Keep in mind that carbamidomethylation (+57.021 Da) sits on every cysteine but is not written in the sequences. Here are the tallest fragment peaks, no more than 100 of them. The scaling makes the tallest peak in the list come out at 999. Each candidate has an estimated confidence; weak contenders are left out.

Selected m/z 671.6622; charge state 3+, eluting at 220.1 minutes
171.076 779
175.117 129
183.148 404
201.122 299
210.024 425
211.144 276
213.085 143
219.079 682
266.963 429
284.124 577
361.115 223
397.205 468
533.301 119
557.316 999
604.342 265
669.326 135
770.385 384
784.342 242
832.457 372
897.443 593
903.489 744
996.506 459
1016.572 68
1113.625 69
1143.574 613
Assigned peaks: y1 = 175.117, y5 = 669.326, y6 = 784.342, y7 = 897.443, y8 = 996.506, y9 = 1143.574, y13 2+ = 770.385, b4 = 361.115, a2 = 219.079, PDA internal = 284.124, LPDA internal = 397.205
Likeliest peptide: DMGGLPDALFVIDVEHER
Assignment confidence: 90%
PTMs: none
Elemental formula: C88H137N23O29S
Theoretical neutral mass: 2011.9673 Da
Precursor mass error: -1.3 ppm
Explained intensity: 46%
Cleavages seen: 8 of 17
Protein: Small ribosomal subunit protein uS2 (rpsB, A0A1X1A637)
Position in protein: 153-170
Protein's organism: Pseudomonas putida
Measured neutral mass: 2011.965 Da
Order not shown by the fragments: D1-G4, P6-L9, V14-E17

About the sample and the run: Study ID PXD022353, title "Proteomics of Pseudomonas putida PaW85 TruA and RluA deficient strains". The sample originates from Pseudomonas putida KT2440. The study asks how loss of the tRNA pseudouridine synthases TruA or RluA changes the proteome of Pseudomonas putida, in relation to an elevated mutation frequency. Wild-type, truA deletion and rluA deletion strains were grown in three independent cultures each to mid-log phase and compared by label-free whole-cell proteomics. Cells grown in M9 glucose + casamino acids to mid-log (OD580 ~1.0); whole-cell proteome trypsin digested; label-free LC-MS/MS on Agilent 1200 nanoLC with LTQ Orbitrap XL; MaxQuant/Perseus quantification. The protease used was trypsin. Instrument | LTQ Orbitrap XL.